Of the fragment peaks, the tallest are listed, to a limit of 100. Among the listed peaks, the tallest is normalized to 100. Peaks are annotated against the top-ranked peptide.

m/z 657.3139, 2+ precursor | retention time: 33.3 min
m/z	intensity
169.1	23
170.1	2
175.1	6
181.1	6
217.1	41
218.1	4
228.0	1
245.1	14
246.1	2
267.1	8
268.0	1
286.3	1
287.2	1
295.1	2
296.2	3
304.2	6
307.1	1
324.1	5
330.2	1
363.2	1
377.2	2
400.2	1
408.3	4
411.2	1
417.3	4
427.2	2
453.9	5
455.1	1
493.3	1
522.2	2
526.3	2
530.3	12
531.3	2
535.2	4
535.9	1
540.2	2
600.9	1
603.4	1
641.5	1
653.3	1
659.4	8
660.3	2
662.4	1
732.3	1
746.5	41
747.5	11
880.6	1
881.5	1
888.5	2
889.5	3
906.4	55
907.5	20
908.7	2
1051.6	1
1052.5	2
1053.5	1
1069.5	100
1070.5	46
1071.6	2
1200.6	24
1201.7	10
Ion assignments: 175.1 (y1), 304.2 (y2), 417.3 (y3), 530.3 (y4), 659.4 (y5), 746.5 (y6), 906.4 (y7), 453.9 (y7(2+)), 1069.5 (y8), 535.2 (y8(2+)), 1200.6 (y9), 245.1 (b2), 408.3 (b3), 889.5 (y7-NH3), 1052.5 (y8-NH3), 217.1 (a2), 540.2 (a4), 531.3 (y4+i), 660.3 (y5+i), 747.5 (y6+i), 907.5 (y7+i), 1053.5 (y8-NH3+i), 1070.5 (y8+i), 1201.7 (y9+i)
Ranked matches:
#1 IMYC[+57.0215]SELLER | 0.99
Elemental formula: C56H92N14O18S2; Theoretical neutral mass: 1312.6155 Da; Error: -1.7 ppm; Explained intensity: 82%; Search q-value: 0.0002; Precursor neutral mass: 1312.613 Da

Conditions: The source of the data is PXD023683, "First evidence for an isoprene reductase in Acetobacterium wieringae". Conditions of this sample: organism: enrichment culture (Acetobacterium wieringae and Comamonas sp.); material: cells; medium: H2/bicarbonate minimal medium; treatment: isoprene; time: 10 days. Cleavage enzyme: trypsin. The instrument in this experiment was Orbitrap Fusion Lumos; ions were fragmented by HCD. MS2 resolution: low (0.5 m/z tolerance).